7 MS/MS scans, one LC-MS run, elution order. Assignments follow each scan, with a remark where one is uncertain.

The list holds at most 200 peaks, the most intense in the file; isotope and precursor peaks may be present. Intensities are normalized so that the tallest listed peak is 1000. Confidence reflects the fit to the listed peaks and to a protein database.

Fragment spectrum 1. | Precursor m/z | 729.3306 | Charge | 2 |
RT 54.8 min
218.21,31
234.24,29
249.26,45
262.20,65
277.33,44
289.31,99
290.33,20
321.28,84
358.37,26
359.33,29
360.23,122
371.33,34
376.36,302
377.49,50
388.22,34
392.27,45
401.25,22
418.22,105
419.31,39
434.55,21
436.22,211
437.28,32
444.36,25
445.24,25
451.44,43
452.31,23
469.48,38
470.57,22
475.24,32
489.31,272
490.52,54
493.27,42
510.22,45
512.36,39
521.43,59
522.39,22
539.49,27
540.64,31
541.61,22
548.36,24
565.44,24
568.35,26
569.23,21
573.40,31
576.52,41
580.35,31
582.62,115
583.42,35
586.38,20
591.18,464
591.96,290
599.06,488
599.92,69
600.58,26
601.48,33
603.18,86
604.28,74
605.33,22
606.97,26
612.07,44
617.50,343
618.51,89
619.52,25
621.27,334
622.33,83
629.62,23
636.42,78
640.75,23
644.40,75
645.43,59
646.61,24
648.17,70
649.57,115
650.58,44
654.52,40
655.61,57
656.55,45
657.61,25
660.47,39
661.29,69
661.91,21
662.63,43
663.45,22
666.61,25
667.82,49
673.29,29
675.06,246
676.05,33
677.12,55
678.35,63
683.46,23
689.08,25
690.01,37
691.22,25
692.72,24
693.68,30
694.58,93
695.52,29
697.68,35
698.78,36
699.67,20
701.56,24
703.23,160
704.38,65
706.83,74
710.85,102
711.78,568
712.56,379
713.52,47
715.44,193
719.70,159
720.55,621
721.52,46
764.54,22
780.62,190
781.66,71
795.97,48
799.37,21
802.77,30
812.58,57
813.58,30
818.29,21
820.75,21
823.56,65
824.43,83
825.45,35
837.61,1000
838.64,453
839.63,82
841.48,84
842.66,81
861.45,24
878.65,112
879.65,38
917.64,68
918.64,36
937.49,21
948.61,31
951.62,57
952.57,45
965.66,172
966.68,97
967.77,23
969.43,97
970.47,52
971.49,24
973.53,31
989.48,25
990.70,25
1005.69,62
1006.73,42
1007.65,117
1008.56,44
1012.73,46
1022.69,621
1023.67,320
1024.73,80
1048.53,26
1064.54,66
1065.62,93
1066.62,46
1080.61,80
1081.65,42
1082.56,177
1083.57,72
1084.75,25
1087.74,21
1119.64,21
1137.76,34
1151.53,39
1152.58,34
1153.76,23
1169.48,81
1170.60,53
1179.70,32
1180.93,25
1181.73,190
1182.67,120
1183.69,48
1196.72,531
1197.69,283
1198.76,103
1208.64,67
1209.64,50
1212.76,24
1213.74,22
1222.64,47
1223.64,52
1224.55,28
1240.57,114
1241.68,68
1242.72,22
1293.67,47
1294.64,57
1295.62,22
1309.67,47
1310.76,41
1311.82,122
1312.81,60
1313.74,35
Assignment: C[Carbamidomethyl]TC[Propionamide]GQGYQLSAAK
Confidence in the match: probable, 90%
Alternatives: none
Calculated monoisotopic mass: 1456.6439 Da
Measured neutral mass: 1456.647 Da
Labelled peaks: 218.21 -> y2; 289.31 -> y3; 376.36 -> y4; 489.31 -> y5; 617.50 -> y6; 780.62 -> y7; 837.61 -> y8; 965.66 -> y9; 1022.69 -> y10; 1196.72 -> y11; 599.06 -> y11++; 649.57 -> y12++; 262.20 -> b2; 436.22 -> b3; 493.27 -> b4; 621.27 -> b5; 678.35 -> b6; 841.48 -> b7; 969.43 -> b8; 1082.56 -> b9; 1169.48 -> b10; 1240.57 -> b11; 1311.82 -> b12; 358.37 -> y4-H2O; 359.33 -> y4-NH3; 948.61 -> y9-NH3; 1179.70 -> y11-NH3; 418.22 -> b3-H2O; 475.24 -> b4-H2O; 661.29 -> b6-NH3; 824.43 -> b7-NH3; 1064.54 -> b9-H2O; 1065.62 -> b9-NH3; 1222.64 -> b11-H2O; 1223.64 -> b11-NH3; 1293.67 -> b12-H2O; 1294.64 -> b12-NH3; 234.24 -> a2; 720.55 -> precursor-H2O++; 377.49 -> y4 iso1; 419.31 -> b3-H2O iso1; 437.28 -> b3 iso1; 618.51 -> y6 iso1; 622.33 -> b5 iso1; 781.66 -> y7 iso1; 825.45 -> b7-NH3 iso1; 838.64 -> y8 iso1; 966.68 -> y9 iso1; 970.47 -> b8 iso1; 1023.67 -> y10 iso1; 1066.62 -> b9-NH3 iso1; 1083.57 -> b9 iso1; 1170.60 -> b10 iso1; 1197.69 -> y11 iso1; 1224.55 -> b11-NH3 iso1; 1241.68 -> b11 iso1; 1295.62 -> b12-NH3 iso1; 1312.81 -> b12 iso1

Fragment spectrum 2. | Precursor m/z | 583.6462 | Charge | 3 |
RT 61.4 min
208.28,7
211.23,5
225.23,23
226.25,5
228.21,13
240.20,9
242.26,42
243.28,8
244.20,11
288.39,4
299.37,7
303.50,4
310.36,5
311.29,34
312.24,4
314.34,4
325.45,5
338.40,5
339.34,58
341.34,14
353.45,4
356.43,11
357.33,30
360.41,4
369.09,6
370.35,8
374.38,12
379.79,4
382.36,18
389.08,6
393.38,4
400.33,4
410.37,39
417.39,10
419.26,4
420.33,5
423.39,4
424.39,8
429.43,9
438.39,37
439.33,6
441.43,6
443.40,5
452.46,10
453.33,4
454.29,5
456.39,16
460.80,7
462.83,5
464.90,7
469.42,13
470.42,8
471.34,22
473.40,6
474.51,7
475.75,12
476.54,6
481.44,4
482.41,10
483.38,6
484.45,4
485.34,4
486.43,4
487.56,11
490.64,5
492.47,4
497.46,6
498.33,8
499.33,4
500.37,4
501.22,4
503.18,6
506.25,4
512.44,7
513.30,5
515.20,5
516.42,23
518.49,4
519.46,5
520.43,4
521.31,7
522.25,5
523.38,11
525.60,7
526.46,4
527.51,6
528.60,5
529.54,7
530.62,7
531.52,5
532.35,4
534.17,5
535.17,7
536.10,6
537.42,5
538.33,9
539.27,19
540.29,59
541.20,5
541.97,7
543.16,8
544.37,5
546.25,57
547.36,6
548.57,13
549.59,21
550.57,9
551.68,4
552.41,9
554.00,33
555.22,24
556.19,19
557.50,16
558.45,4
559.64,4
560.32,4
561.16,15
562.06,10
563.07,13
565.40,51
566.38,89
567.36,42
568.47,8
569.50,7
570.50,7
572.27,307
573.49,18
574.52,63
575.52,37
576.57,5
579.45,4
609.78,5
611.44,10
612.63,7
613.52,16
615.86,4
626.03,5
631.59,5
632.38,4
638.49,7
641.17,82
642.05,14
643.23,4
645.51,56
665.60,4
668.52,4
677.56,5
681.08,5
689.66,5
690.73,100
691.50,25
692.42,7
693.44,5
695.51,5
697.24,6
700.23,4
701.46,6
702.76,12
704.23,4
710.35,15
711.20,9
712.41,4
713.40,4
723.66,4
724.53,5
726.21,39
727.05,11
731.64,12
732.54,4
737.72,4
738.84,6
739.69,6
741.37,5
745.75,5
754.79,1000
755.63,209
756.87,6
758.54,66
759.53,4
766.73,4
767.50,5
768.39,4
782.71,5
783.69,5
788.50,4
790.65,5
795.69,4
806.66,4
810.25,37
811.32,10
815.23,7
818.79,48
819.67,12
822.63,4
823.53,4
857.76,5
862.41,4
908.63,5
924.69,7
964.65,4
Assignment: unknown
Measured neutral mass: 1747.917 Da

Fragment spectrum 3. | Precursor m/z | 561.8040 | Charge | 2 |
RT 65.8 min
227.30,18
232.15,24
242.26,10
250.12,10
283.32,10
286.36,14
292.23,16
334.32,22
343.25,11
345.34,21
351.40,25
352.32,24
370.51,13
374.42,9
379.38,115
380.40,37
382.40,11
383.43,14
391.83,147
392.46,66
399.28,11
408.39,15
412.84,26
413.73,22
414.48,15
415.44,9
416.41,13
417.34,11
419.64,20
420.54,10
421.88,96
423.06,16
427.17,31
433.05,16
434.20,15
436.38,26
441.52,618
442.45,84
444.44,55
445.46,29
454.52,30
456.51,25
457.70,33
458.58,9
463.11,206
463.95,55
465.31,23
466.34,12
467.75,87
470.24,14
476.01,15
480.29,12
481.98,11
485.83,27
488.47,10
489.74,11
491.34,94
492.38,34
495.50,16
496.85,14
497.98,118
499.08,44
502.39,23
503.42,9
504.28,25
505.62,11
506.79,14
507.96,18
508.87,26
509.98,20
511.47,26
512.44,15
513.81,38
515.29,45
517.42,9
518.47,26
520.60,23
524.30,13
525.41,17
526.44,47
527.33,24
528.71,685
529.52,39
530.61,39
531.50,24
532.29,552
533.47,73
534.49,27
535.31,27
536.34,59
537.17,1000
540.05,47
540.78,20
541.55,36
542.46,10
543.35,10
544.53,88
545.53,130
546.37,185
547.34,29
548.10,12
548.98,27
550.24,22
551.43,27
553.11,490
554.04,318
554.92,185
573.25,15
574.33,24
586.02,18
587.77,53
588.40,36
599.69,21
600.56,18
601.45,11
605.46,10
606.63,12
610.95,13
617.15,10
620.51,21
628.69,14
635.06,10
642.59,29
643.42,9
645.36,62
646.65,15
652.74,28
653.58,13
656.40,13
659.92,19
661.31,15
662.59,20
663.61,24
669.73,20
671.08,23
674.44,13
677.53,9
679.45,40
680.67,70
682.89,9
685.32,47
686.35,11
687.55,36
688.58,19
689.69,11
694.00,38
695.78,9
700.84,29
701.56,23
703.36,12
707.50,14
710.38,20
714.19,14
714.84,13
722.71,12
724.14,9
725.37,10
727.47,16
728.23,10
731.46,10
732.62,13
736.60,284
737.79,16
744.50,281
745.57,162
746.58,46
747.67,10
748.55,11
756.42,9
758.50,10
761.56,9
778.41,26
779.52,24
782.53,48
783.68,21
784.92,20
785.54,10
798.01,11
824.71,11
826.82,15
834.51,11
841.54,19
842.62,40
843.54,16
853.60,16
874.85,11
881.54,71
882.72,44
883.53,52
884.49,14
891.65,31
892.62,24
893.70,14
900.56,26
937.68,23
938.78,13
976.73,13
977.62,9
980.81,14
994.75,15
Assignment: AGIHGNEVLGR
Confidence in the match: confident, 99%
Alternatives: none
Calculated monoisotopic mass: 1121.5942 Da
Measured neutral mass: 1121.593 Da
Cleavage: one end was not made by the enzyme
Labelled peaks: 232.15 -> y2; 345.34 -> y3; 444.44 -> y4; 687.55 -> y6; 744.50 -> y7; 881.54 -> y8; 441.52 -> y8++; 497.98 -> y9++; 379.38 -> b4; 436.38 -> b5; 679.45 -> b7; 778.41 -> b8; 891.65 -> b9; 532.29 -> b6-H2O; 553.11 -> precursor-H2O++; 380.40 -> b4 iso1; 688.58 -> y6 iso1; 745.57 -> y7 iso1; 882.72 -> y8 iso1

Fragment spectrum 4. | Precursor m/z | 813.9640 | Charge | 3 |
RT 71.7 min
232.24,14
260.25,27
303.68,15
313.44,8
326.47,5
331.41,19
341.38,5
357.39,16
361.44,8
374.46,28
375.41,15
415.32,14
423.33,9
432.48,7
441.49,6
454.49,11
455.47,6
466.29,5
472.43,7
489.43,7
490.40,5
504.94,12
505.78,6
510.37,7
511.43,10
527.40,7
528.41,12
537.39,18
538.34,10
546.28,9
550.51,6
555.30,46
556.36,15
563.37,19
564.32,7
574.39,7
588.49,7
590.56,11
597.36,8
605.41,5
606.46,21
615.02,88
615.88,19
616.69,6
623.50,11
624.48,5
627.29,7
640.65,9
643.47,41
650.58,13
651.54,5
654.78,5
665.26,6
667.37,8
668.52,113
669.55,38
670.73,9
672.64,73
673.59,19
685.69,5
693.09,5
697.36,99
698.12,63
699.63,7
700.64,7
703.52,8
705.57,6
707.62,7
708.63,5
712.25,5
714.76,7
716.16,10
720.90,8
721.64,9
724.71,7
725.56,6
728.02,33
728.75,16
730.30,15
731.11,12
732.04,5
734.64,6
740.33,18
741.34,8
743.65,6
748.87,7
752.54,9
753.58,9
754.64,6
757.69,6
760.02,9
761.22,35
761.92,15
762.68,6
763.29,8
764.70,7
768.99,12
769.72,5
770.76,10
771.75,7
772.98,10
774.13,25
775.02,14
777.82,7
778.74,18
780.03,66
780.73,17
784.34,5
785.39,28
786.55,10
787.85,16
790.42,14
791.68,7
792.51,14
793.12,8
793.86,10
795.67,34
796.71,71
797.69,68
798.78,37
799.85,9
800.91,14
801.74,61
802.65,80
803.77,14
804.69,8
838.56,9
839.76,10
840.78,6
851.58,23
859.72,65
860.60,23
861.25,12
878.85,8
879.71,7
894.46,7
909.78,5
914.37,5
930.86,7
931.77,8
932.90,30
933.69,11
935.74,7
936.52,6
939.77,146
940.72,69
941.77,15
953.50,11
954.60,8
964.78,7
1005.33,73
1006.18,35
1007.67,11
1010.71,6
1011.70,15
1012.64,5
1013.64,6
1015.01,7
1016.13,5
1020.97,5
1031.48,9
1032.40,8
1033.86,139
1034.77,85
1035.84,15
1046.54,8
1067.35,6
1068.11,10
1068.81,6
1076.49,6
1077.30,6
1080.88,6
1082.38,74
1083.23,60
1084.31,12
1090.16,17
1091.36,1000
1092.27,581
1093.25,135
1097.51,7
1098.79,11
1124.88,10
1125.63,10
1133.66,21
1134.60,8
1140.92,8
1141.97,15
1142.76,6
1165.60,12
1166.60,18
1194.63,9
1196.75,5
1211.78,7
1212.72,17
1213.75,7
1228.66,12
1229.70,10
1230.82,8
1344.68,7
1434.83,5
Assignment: C[Carbamidomethyl]VN[Deamidated]GMC[Carbamidomethyl]VC[Carbamidomethyl]DDGYTGEDC[Carbamidomethyl]RDR
Confidence in the match: unlikely, 35%
Alternatives: none
Measured neutral mass: 2438.870 Da
Labelled peaks: 615.02 -> y10++; 672.64 -> y11++; 939.77 -> y15++; 1033.86 -> y17++; 1091.36 -> y18++; 260.25 -> b2; 795.67 -> b14++; 1133.66 -> b19++

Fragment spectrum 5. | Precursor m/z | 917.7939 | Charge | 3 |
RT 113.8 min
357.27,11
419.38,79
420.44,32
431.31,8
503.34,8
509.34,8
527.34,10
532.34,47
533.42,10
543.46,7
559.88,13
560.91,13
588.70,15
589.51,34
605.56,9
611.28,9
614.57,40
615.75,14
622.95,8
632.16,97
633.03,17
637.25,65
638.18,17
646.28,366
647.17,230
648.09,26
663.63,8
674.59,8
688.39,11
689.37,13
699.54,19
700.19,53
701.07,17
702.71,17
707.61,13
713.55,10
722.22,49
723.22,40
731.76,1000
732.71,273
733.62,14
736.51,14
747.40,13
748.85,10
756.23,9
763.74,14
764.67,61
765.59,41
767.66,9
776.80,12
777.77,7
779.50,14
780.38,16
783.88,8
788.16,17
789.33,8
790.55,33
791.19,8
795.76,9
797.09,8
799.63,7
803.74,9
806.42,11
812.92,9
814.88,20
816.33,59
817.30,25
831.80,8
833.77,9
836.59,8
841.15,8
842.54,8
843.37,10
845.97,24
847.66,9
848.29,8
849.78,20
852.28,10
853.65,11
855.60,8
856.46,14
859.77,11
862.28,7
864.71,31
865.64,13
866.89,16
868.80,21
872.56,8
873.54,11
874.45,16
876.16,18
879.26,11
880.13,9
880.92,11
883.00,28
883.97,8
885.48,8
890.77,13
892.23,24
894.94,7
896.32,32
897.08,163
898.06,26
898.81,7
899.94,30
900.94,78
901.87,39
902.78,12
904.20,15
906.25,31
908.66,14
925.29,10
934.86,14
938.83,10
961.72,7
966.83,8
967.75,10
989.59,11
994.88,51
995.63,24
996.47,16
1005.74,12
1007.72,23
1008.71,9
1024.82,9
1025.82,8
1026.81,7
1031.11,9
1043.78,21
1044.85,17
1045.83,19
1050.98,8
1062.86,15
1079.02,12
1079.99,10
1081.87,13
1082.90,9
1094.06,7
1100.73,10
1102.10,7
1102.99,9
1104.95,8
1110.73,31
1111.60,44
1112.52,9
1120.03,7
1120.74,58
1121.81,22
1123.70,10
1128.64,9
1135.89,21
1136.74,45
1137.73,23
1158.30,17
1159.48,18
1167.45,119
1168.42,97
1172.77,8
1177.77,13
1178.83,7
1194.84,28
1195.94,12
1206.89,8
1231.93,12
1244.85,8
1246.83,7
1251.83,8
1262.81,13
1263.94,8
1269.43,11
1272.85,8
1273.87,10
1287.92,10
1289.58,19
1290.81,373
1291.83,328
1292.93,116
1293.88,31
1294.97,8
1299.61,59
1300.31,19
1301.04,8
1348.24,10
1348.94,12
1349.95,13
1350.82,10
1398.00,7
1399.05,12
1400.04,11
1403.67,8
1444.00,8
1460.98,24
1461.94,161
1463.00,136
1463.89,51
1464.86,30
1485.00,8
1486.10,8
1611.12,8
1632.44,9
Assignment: GP[Oxidation]PGRP[Oxidation]GLP[Oxidation]GADGLP[Oxidation]GPP[Oxidation]GTM[Oxidation]LMLPFR
Confidence in the match: possible, 50%
Alternatives: GPP[Oxidation]GRP[Oxidation]GLP[Oxidation]GADGLP[Oxidation]GP[Oxidation]PGTM[Oxidation]LMLPFR [unlikely, 20%]
Localization is not certain.
Measured neutral mass: 2750.360 Da
Labelled peaks, taking the likeliest candidate: 419.38 -> y3; 1194.84 -> y10; 1461.94 -> y13; 731.76 -> y13++; 994.88 -> y19++; 764.67 -> b8; 1120.74 -> b12; 589.51 -> b13++; 1290.81 -> b14; 646.28 -> b14++; 1460.98 -> b16; 864.71 -> b19++; 1110.73 -> b23++; 1167.45 -> b24++; 1007.72 -> y8-NH3; 1008.71 -> y8-NH3 iso1; 1121.81 -> b12 iso1; 1195.94 -> y10 iso1; 1463.00 -> y13 iso1

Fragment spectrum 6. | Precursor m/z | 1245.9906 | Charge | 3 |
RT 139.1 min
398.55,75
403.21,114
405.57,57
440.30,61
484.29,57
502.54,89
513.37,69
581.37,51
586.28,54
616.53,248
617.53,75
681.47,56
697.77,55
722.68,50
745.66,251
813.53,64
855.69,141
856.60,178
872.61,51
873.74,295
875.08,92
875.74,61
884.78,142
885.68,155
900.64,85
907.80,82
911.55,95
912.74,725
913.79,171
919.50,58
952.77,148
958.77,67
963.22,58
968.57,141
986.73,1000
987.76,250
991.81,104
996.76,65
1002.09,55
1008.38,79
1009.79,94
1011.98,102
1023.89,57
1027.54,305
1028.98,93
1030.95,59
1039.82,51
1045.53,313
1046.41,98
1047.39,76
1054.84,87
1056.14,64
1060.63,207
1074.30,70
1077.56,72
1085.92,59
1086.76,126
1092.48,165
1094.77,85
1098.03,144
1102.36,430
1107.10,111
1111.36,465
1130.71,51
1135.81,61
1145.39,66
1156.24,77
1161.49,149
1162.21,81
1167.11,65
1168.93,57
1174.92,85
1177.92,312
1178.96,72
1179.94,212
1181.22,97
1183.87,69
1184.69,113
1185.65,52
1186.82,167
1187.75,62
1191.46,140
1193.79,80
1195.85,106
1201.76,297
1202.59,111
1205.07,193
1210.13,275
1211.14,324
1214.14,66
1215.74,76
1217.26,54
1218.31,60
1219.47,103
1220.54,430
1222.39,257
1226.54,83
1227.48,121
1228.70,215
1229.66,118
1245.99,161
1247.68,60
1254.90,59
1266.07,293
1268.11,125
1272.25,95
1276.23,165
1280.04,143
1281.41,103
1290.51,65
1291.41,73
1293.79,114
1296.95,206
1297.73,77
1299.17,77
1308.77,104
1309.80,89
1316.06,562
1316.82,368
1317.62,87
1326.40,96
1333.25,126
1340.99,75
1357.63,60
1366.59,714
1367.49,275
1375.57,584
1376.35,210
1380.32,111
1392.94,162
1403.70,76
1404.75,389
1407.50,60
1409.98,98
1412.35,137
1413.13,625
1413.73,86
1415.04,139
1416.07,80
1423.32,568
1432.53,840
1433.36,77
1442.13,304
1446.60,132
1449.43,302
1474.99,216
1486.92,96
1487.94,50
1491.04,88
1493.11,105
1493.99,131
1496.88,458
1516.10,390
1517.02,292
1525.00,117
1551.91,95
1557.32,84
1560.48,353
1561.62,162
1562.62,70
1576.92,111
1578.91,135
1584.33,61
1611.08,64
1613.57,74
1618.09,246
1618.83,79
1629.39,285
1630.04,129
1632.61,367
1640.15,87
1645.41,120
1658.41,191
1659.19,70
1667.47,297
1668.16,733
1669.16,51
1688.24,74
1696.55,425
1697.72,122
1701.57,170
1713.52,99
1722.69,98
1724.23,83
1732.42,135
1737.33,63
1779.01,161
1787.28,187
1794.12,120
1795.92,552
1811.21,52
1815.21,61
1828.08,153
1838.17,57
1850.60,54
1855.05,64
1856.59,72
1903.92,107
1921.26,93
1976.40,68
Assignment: VVEREEAVPEASPVTQAGASVITVETVIQENVGAQK via the M+1 peak
Confidence in the match: unlikely, 35%
Alternatives: VVEREEAVPEASPVTQ[Deamidated]AGASVITVETVIQENVGAQK [unlikely, 25%]; VVER[Deamidated]EEAVPEASPVTQAGASVITVETVIQENVGAQK [unlikely, 15%]
Measured neutral mass: 3734.950 Da (M+1 peak)
Labelled peaks, taking the likeliest candidate: 502.54 -> y5; 616.53 -> y6; 745.66 -> y7; 873.74 -> y8; 986.73 -> y9; 1085.92 -> y10; 1186.82 -> y11; 1316.06 -> y12; 1415.04 -> y13; 1516.10 -> y14; 1815.21 -> y17; 1220.54 -> y24++; 1412.35 -> y28++; 813.53 -> b7; 912.74 -> b8; 1009.79 -> b9; 1296.95 -> b12; 1493.11 -> b14; 1921.26 -> b19; 1161.49 -> b23++; 1211.14 -> b24++; 1375.57 -> b27++; 1560.48 -> b30++; 856.60 -> y8-NH3; 1168.93 -> y11-H2O; 1611.08 -> y15-H2O; 991.81 -> b9-H2O; 1474.99 -> b14-H2O; 1366.59 -> b27-H2O++; 617.53 -> y6 iso1; 913.79 -> b8 iso1; 987.76 -> y9 iso1; 1187.75 -> y11 iso1; 1416.07 -> y13 iso1; 1517.02 -> y14 iso1

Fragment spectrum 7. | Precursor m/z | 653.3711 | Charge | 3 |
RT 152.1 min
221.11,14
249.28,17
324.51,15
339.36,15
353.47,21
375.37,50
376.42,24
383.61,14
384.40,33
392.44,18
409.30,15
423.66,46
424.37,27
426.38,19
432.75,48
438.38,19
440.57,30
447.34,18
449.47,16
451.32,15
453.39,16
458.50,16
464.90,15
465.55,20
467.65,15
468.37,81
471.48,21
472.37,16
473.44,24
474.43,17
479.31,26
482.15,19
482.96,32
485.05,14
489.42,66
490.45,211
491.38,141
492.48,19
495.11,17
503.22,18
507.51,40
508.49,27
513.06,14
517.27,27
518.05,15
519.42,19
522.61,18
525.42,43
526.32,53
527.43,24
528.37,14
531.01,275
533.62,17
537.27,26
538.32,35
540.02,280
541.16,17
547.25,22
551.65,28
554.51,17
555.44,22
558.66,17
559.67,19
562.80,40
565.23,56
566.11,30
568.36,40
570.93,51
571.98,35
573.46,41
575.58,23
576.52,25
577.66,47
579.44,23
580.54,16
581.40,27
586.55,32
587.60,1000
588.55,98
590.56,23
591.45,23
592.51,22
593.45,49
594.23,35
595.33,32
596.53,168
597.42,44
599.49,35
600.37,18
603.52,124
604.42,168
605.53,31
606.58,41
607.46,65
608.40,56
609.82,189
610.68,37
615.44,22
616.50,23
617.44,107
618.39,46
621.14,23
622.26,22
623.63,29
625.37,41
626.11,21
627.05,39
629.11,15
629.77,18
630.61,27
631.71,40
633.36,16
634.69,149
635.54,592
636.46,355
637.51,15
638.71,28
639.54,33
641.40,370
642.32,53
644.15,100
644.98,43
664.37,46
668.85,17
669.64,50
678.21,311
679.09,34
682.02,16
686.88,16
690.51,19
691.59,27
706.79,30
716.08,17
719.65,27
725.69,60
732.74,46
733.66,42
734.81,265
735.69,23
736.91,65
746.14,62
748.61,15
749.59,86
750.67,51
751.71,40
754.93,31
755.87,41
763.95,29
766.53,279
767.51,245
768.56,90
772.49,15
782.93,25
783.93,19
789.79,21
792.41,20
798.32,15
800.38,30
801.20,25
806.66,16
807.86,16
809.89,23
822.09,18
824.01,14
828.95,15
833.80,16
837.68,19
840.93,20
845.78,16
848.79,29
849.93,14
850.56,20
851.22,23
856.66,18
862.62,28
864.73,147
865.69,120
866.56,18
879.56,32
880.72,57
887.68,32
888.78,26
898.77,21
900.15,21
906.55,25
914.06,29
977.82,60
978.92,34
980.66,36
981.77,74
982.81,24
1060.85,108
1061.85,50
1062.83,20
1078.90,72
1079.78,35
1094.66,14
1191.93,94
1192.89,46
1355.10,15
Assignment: LPSGLPVSLLTLYLDNN[Deamidated]K
Confidence in the match: unlikely, 30%
Alternatives: LPSGLPVSLLTLYLDNNK via the M+1 peak [unlikely, 15%]; LPSGLPVSLLTLYLDN[Deamidated]NK [unlikely, 15%]
Measured neutral mass: 1957.091 Da
Labelled peaks, taking the likeliest candidate: 491.38 -> y4; 604.42 -> y5; 767.51 -> y6; 468.37 -> b5; 864.73 -> b9; 977.82 -> b10; 540.02 -> b11++; 1191.93 -> b12; 596.53 -> b12++; 678.21 -> b13++; 734.81 -> b14++; 862.62 -> y7-H2O; 1060.85 -> b11-H2O; 531.01 -> b11-H2O++; 587.60 -> b12-H2O++; 492.48 -> y4 iso1; 605.53 -> y5 iso1; 768.56 -> y6 iso1; 978.92 -> b10 iso1; 1061.85 -> b11-H2O iso1; 1192.89 -> b12 iso1

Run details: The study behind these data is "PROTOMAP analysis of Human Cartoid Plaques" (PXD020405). The sample originates from Homo sapiens. 100 µg protein extract separated on 10% SDS-PAGE; each lane cut into 22 bands, in-gel trypsin digestion; label-free LC-MS/MS on LTQ or LTQ Orbitrap Velos. Conditions of this sample: material: carotid atherosclerotic plaque tissue; clinical group: carotid atherosclerosis; method: SDS-PAGE in-gel tryptic digest, label-free LC-MS/MS; fraction: gel band 2. For digestion, trypsin was used. Which fragmentation method? CID. Expect fragment mass errors of up to 0.5 m/z.